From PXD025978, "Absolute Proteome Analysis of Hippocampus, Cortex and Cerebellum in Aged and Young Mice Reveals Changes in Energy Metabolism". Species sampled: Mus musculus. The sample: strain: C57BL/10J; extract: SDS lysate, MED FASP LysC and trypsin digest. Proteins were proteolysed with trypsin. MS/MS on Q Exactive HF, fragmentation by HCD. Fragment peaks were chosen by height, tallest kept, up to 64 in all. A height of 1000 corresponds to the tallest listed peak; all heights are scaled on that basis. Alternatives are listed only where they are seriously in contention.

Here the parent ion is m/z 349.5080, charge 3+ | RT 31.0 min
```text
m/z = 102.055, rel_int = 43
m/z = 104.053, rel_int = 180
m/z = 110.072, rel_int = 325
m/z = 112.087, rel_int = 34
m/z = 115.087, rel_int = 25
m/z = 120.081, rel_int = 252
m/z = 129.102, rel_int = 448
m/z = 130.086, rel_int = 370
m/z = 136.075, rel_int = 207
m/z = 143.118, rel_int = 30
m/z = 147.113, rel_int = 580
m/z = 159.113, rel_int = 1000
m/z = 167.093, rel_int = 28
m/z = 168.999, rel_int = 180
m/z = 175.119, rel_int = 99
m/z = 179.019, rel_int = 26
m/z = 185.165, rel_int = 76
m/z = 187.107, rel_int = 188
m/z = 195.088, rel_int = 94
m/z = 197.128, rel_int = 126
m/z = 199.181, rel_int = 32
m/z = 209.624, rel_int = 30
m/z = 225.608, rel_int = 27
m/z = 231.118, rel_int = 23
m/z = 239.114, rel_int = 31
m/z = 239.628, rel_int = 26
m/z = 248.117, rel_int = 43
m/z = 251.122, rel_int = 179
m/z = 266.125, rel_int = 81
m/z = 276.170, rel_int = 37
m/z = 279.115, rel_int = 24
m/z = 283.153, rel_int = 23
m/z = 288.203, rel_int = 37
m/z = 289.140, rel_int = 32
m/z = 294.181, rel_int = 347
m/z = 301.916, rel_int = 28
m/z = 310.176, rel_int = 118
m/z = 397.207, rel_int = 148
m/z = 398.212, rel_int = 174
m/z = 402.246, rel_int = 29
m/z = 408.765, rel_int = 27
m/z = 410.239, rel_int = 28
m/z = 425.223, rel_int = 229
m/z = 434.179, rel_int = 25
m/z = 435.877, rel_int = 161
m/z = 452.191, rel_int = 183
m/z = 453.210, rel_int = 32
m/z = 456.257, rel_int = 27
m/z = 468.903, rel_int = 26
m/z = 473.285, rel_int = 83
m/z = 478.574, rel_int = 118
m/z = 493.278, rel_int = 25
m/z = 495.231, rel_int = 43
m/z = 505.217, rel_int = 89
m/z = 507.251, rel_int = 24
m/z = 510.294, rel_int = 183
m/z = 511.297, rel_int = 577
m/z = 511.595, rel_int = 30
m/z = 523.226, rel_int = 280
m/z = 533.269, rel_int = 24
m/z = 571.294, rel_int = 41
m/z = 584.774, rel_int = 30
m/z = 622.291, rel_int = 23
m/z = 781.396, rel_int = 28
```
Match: AGHGEAVMFK
Estimated confidence: 0.99
Calculated mass: 1045.5015 Da
Mass error: +0.6 ppm
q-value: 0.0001
Organism: Mus musculus
Order not fixed by the main ion series: A1-H3, G4-E5
What each peak is: 102.055 imm E, 104.053 imm M, 110.072 imm H, 120.081 imm F, 129.102 y1-H2O+, 130.086 y1-NH3+, 147.113 y1+, 248.117 b3-H2O+, 266.125 b3+, 276.170 y2-H2O+, 294.181 y2+, 425.223 y3+, 434.179 b5-H2O+, 452.191 b5+, 495.231 a6+, 505.217 b6-H2O+, 523.226 b6+, 622.291 b7+, 781.396 y7+